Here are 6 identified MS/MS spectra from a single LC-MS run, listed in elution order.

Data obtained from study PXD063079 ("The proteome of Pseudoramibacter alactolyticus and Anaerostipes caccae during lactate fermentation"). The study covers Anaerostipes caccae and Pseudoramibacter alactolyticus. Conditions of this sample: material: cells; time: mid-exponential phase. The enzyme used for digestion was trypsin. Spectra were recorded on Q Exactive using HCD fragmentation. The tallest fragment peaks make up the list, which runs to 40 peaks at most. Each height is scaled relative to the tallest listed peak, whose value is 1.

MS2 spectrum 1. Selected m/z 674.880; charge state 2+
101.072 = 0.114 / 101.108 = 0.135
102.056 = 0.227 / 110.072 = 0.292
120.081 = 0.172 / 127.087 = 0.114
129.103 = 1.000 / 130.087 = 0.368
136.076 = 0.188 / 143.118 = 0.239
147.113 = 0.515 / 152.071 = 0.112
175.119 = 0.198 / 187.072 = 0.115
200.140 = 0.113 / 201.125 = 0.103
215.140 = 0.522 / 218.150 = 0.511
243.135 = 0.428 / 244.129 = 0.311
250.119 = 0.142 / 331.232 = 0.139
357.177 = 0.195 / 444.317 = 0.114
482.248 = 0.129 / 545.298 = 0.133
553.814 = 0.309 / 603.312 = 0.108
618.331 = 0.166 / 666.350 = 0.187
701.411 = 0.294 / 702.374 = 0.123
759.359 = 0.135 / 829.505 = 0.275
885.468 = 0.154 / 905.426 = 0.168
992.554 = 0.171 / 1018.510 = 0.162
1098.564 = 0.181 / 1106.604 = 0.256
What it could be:
- IENYKEQLLAK | very high, 99%
Bonds covered: 9 of 10
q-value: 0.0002
Fragment annotation: 101.072 is imm(Q); 101.108 is imm(K); 102.056 is imm(E); 129.103 is y1-H2O; 130.087 is y1-NH3; 136.076 is imm(Y); 147.113 is y1; 200.140 is y2-H2O; 201.125 is y2-NH3; 215.140 is a2; 218.150 is y2; 243.135 is b2; 331.232 is y3; 357.177 is b3; 444.317 is y4; 545.298 is y9-NH3^2+; 553.814 is y9^2+; 618.331 is y10^2+; 666.350 is p-NH3^2+; 701.411 is y6; 759.359 is b6-H2O; 829.505 is y7; 905.426 is b7; 992.554 is y8; 1018.510 is b8; 1106.604 is y9

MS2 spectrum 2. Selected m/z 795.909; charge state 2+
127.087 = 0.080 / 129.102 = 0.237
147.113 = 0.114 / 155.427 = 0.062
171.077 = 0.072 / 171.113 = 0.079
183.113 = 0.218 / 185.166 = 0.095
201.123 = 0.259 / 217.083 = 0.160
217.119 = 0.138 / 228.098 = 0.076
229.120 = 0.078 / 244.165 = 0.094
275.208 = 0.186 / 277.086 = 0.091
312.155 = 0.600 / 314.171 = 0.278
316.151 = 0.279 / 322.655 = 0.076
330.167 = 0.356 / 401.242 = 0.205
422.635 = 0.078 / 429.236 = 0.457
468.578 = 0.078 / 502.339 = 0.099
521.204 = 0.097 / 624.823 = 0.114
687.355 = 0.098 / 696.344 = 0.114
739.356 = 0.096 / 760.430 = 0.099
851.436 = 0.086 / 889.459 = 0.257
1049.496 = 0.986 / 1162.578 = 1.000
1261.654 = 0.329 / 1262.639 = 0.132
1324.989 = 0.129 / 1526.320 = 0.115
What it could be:
- LSEVIC[+57.0215]EEENIKK | very high, 99%
Bonds covered: 9 of 12
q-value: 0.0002
Fragment annotation: 129.102 is y1-H2O; 147.113 is y1; 183.113 is b2-H2O; 201.123 is b2; 217.083 is internal-SE; 229.120 is internal-EV; 275.208 is y2; 312.155 is b3-H2O; 316.151 is internal-SEV; 330.167 is b3; 401.242 is a4; 429.236 is b4; 502.339 is y4; 760.430 is y6; 889.459 is y7; 1049.496 is y8; 1162.578 is y9; 1261.654 is y10

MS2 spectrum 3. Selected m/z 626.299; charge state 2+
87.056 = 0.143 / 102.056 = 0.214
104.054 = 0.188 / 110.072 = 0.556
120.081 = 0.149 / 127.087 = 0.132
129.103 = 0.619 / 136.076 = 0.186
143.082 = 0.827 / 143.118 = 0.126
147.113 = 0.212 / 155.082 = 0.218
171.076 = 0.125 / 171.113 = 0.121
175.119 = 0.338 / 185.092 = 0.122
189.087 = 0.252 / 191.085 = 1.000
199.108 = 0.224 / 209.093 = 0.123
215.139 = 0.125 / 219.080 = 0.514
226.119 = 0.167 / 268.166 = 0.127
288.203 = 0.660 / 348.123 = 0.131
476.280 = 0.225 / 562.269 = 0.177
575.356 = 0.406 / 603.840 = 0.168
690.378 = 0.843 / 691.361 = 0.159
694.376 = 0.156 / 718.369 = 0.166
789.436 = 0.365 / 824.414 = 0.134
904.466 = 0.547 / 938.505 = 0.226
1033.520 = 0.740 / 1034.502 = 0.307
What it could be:
- SMEDVDVSTLR | very high, 99%
Bonds covered: 8 of 10
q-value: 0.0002
Fragment annotation: 102.056 is imm(E); 104.054 is imm(M); 171.076 is internal-ST-H2O; 175.119 is y1; 189.087 is internal-ST; 191.085 is a2; 215.139 is internal-TL; 219.080 is b2; 288.203 is y2; 348.123 is b3; 476.280 is y4; 575.356 is y5; 690.378 is y6; 789.436 is y7; 904.466 is y8; 1033.520 is y9

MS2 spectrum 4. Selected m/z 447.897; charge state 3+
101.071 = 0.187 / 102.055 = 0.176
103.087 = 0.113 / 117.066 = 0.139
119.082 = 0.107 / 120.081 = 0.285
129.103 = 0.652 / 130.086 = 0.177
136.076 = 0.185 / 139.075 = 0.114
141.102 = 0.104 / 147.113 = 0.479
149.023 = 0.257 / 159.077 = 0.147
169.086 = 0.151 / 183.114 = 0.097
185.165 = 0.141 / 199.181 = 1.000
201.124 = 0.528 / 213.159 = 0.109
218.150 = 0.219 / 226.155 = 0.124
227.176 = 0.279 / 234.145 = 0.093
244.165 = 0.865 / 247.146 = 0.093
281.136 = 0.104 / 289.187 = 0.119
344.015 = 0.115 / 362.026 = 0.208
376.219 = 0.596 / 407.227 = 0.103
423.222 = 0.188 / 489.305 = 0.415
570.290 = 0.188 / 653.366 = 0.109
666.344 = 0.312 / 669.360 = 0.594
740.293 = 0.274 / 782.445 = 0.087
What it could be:
- M[+15.9949]KSFDDLLSAAK | very high, 99%
Bonds covered: 6 of 11
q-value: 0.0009
Fragment annotation: 120.081 is imm(F); 129.103 is y1-H2O; 130.086 is y1-NH3; 147.113 is y1; 201.124 is y2-NH3; 218.150 is y2; 289.187 is y3; 376.219 is y4; 489.305 is y5; 740.293 is b6

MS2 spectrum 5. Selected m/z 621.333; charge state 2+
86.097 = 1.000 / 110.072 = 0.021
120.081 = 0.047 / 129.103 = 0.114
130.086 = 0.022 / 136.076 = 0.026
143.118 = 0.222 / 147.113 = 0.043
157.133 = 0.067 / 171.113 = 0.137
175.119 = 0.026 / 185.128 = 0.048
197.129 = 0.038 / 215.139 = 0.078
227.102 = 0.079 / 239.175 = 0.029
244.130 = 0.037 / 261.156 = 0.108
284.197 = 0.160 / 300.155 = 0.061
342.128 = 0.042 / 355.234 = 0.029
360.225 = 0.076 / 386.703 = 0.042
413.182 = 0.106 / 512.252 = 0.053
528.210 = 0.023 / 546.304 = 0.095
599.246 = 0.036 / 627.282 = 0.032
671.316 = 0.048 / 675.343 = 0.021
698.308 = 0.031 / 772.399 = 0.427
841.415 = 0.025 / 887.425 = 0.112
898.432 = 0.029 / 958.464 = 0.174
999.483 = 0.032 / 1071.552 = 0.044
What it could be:
- GLIADPEWVNK | very high, 99%
Bonds covered: 9 of 10
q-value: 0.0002
Fragment annotation: 86.097 is imm(L/I); 129.103 is y1-H2O; 130.086 is y1-NH3; 143.118 is a2; 147.113 is y1; 157.133 is internal-IA-CO; 171.113 is b2; 185.128 is internal-IA; 227.102 is internal-PE; 244.130 is y2-NH3; 261.156 is y2; 284.197 is b3; 300.155 is internal-IAD; 342.128 is internal-DPE; 355.234 is b4; 360.225 is y3; 386.703 is y6^2+; 413.182 is internal-PEW; 512.252 is internal-PEWV; 528.210 is internal-DPEW; 546.304 is y4; 675.343 is y5; 772.399 is y6; 887.425 is y7; 958.464 is y8; 1071.552 is y9

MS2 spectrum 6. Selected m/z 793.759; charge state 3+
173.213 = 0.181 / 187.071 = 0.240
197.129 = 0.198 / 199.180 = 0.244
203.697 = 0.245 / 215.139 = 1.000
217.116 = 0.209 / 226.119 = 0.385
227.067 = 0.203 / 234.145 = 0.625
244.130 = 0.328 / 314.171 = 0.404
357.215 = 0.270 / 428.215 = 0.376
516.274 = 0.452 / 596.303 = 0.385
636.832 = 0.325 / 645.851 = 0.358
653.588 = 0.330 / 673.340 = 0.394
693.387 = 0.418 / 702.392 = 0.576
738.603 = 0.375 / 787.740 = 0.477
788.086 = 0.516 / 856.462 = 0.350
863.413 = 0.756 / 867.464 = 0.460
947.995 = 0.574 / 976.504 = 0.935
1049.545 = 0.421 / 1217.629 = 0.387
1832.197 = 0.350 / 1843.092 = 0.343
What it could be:
- EINKEQGLHLQLITDEGNISK | high, 90%
Bonds covered: 7 of 20
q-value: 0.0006
Fragment annotation: 187.071 is internal-EG; 215.139 is a2; 217.116 is y2-NH3; 234.145 is y2; 428.215 is internal-EQGL; 516.274 is b9-H2O^2+; 596.303 is b5-H2O; 636.832 is b11-H2O^2+; 645.851 is b11^2+; 693.387 is b12-H2O^2+; 702.392 is b12^2+; 787.740 is p-H2O^3+; 788.086 is p-NH3^3+; 863.413 is y8; 947.995 is y17^2+; 976.504 is y9; 1049.545 is b9; 1217.629 is y11